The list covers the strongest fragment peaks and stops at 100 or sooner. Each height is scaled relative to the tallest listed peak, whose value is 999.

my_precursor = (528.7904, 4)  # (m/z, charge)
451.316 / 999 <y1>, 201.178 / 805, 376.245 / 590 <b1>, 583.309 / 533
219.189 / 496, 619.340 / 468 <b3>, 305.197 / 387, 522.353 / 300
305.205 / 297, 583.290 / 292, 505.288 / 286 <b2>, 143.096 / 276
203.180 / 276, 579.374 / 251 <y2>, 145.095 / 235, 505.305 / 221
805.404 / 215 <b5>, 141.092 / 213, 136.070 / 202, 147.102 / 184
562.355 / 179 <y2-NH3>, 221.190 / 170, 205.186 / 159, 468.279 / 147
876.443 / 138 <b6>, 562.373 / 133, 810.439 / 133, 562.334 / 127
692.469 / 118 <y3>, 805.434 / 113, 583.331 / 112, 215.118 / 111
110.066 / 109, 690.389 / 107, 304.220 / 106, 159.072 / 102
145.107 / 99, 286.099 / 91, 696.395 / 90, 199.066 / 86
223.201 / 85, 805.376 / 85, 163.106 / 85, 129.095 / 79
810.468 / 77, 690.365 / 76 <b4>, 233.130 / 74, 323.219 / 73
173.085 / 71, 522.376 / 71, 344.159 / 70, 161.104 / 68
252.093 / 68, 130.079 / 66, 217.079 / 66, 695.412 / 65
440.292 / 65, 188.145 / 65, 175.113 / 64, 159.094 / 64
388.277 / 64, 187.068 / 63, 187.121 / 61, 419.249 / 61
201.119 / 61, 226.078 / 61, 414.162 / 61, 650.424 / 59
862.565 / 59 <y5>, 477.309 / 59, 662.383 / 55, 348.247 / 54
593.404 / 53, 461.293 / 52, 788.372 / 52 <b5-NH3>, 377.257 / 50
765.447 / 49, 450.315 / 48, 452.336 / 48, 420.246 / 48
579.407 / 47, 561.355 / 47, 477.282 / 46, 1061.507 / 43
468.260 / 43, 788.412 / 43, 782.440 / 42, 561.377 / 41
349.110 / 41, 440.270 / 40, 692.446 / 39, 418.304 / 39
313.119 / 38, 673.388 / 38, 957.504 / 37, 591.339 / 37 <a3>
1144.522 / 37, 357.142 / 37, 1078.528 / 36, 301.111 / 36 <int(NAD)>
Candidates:
* [+304.2054]-AENADASDTAGLLQK[+304.2054] [99%]
Modified residues: an iTRAQ 8-plex tag on the N-terminus and an iTRAQ 8-plex tag on K15
Intensity explained: 26%
Bonds covered: 10 of 14
Protein: RanBD1 domain-containing protein (Ahy_A05g021797, A0A445CYJ3)
Location: 161-175

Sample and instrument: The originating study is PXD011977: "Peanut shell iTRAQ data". Sample: Arachis hypogaea. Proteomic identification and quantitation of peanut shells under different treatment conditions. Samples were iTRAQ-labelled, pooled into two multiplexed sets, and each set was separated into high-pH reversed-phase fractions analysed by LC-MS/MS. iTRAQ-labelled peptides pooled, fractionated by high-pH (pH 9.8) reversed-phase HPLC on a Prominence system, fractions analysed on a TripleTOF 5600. The sample: run type: fraction series; material: shell; extract: high-pH reversed-phase peptide fraction; itraq channels: mixed treatment conditions. The proteins were cleaved with trypsin. The mass spectrometer used for acquisition was TripleTOF 5600.